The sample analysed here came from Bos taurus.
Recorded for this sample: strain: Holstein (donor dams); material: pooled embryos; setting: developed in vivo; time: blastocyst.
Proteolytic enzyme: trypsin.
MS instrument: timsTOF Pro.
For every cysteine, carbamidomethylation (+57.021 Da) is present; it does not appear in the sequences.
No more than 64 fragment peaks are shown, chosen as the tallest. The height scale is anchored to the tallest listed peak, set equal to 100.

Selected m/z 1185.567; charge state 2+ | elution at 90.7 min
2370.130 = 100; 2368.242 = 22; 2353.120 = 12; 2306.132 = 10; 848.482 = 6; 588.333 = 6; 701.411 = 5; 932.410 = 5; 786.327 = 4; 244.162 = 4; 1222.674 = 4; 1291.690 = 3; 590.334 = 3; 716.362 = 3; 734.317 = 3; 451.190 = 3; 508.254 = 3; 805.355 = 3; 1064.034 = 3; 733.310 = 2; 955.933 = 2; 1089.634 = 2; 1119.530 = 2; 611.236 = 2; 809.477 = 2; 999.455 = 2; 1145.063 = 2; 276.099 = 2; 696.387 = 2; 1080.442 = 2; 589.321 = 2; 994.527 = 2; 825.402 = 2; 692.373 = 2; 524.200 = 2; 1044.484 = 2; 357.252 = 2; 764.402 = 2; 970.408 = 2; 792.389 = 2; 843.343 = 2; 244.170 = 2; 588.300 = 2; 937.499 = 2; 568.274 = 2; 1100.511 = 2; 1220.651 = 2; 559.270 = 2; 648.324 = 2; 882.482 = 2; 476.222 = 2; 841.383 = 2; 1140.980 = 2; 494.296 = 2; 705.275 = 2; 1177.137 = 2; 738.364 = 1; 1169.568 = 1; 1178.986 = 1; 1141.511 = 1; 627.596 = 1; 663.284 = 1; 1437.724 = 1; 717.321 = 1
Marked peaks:
244.162	y2
357.252	y3
588.333	y6
701.411	y7
733.310	b7
786.327	b8-H2O
848.482	y8
932.410	b9
1089.634	y10
1100.511	y20(2+)
1220.651	y11
1291.690	y12
2370.130	p
Hits:
* VAM[+15.9949]QDATAQM[+15.9949]AMLQFISSGLPK 90%
PTMs: oxidation on M3 and oxidation on M10 | Formula: C101H168N26O33S3 | Calculated monoisotopic mass: 2369.1429 Da | Share of listed intensity explained: 51% | Bonds covered: 11 of 21 | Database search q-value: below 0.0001 | Protein match: Aconitate hydratase, mitochondrial (ACO2, P20004) | Species: Bos taurus | Neutral mass: 2369.119 Da